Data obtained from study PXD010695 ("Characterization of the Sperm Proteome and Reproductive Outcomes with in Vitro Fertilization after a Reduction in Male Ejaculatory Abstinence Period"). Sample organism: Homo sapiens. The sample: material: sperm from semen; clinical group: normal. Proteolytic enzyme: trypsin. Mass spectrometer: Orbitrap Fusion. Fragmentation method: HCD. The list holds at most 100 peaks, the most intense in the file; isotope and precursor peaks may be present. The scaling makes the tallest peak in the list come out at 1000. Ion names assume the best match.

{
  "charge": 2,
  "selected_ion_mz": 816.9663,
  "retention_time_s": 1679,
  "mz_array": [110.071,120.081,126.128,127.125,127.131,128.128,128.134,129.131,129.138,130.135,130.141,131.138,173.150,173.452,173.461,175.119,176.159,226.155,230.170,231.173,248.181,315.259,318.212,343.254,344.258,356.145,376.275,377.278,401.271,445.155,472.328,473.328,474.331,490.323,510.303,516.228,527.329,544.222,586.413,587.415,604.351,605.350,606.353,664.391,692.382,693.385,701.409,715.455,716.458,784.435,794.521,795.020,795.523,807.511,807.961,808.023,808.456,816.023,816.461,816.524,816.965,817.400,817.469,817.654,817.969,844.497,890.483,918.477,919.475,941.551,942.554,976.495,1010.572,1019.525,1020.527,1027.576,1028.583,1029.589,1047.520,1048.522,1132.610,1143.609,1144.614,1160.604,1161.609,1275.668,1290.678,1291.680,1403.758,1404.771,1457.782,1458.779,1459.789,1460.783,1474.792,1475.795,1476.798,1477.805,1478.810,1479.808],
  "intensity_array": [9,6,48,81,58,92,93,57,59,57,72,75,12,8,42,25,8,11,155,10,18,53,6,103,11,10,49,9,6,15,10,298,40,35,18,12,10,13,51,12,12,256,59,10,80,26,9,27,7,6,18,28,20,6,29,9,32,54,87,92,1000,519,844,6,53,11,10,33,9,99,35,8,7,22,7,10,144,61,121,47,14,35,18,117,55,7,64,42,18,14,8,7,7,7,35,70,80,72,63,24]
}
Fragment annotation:
  120.081 imm. F
  126.128 tag reporter
  127.125 tag reporter
  127.131 tag reporter
  128.128 tag reporter
  128.134 tag reporter
  129.131 tag reporter
  129.138 tag reporter
  130.135 tag reporter
  130.141 tag reporter
  131.138 tag reporter
  230.170 cleaved tag
  231.173 cleaved tag M+1
  315.259 a1
  343.254 b1
  344.258 b1 M+1
  356.145 internal-PEE
  376.275 y1
  377.278 y1 M+1
  473.328 y2
  474.331 y2 M+1
  490.323 b2
  586.413 y3
  587.415 y3 M+1
  605.350 b3
  606.353 b3 M+1
  664.391 a4
  692.382 b4
  693.385 b4 M+1
  715.455 y4
  716.458 y4 M+1
  807.961 parent-H2O++
  808.456 parent-NH3++
  816.965 parent++
  817.469 parent++ M+1
  817.969 parent++ M+2
  844.497 y5
  890.483 a6
  918.477 b6
  919.475 b6 M+1
  941.551 y6
  942.554 y6 M+1
  1010.572 y7-H2O
  1019.525 a7
  1020.527 a7 M+1
  1028.583 y7
  1029.589 y7 M+1
  1047.520 b7
  1048.522 b7 M+1
  1132.610 a8
  1143.609 y8
  1144.614 y8 M+1
  1160.604 b8
  1161.609 b8 M+1
  1290.678 y9
  1291.680 y9 M+1
Putative peptide: (tmt)-IFDSPEELPK(tmt)
Posterior probability: 99%
Elemental formula: C70[13C]8H123N13[15N]2O22
Mass error: +0.3 ppm
Bonds covered: 9 of 9
Species: Homo sapiens
Residues the ladder does not order: none